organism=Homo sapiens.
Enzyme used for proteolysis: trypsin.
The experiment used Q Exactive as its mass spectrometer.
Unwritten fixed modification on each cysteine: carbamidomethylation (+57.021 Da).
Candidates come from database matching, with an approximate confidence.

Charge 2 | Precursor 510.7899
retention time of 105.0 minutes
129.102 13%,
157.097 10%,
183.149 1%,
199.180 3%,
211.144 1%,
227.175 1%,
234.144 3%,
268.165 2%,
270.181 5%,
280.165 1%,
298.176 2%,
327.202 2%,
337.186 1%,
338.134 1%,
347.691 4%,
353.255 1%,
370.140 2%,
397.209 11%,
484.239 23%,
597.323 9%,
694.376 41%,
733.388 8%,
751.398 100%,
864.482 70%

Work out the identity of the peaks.
234.144 y2 +SK, 397.209 y3 +Y, 484.239 y4 +S, 597.323 y5 +L, 694.376 y6 +P, 347.691 y6^2+, 751.398 y7 +G, 864.482 y8 +L, 157.097 b1 +(carb)-I, 270.181 b2 +L, 327.202 b3 +G, 733.388 y7-H2O, 129.102 a1, 183.149 int. PL-CO, 211.144 int. PL, 268.165 int. LGP, 280.165 int. PLS-H2O, 298.176 int. PLS, 338.134 int. SYS

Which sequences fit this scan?
(carb)-ILGPLSYSK
Estimated confidence: fairly high, 85%

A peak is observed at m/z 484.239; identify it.
m/z 484.239: y4, the last 4 residues (SYSK), charge 1+.

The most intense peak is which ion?
m/z 751.398 is identified as y7, representing the last 7 residues (GPLSYSK), charge 1+.